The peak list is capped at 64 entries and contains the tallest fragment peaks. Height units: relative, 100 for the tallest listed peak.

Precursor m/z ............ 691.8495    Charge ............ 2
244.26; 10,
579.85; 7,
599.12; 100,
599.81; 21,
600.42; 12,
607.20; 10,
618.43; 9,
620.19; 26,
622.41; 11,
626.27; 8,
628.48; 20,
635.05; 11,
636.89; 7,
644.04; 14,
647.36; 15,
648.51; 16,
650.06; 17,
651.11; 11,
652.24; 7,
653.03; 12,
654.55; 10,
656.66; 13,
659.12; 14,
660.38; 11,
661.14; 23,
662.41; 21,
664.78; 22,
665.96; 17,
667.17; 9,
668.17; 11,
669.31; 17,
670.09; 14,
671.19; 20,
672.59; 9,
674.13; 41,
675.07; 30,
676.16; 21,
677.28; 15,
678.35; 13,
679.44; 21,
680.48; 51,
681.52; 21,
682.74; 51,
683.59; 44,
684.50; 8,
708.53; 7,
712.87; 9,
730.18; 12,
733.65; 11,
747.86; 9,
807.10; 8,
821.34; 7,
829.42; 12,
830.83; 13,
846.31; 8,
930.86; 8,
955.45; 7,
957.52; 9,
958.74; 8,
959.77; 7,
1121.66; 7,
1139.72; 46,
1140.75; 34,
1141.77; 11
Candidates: {"DAPAAQDQASAIPK": "fairly confident, 90%"}
Modifications: none; Chemical formula: C58H95N17O22; Calculated mass: 1381.6838 Da; Mass error: +0.5 ppm; Matched intensity: 26%; Bonds covered: 6 of 13; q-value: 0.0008; Protein match: PPM-type phosphatase domain-containing protein (SELMODRAFT_412874, D8RML5); Protein positions: 91-104; Precursor neutral mass: 1381.684 Da; Order not fixed by the main ion series: D1-A2, P3-A5, Q8-S10, A11-I12, P13-K14
Assigned peaks:
244.26: y2
599.12: y12²⁺
669.31: b7
682.74: parent-H2O²⁺
829.42: y8
955.45: b10
957.52: y9
1121.66: b12-H2O
1139.72: b12
1140.75: b12 iso1

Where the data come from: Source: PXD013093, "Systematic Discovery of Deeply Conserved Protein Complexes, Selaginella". Organism(s): Selaginella moellendorffii. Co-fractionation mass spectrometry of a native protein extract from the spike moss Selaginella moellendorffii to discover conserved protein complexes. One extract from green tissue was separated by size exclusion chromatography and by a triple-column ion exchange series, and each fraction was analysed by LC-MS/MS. Experimental condition: run type: fraction series; material: green tissue; extract: native protein extract, size exclusion chromatography; fraction: SEC fraction 04. Enzymatic digestion was performed using trypsin. The instrument was Orbitrap Fusion Lumos. Fragment masses are of low resolution, good to about 0.5 m/z.